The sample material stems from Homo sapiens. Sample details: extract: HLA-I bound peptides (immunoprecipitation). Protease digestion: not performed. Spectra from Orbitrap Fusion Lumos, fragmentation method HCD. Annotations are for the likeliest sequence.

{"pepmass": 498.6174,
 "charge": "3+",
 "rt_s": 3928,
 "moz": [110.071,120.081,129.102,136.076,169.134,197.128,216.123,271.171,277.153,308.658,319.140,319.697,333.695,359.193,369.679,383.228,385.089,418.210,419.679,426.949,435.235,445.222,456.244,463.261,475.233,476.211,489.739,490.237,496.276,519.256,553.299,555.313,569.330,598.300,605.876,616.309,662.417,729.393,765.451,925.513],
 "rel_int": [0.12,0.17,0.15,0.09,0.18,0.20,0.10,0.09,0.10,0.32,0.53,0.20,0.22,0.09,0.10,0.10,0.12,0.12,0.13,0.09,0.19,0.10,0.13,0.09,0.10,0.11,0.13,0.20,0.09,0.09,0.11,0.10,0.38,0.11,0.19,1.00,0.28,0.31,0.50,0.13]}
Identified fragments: y_2+ +HY 319.140; y_3+ +V 418.210; y_4+ +T 519.256; y_5+ +P 616.309; y_5++ 308.658; y_6+ +L 729.393; y_8+ +PV 925.513; y_8++ 463.261; b_3+ +TKE 359.193; b_4+ +P 456.244; b_5+ +I 569.330; b_6++ +P 333.695; b_7+ +V 765.451; b_7++ 383.228; y_5-H2O+ 598.300; internal PV-CO 169.134; internal PV 197.128; internal PTVH 435.235; immonium H 110.071; immonium Y 136.076
Putative peptide: TKEPIPVLPTVHY, confident
Calculated mass: 1492.8290 Da
Cleavages seen: 9 of 12
From protein: Succinate dehydrogenase [ubiquinone] flavoprotein subunit, mitochondrial (SDHA, P31040)
Residues: 396-408
Organism: Homo sapiens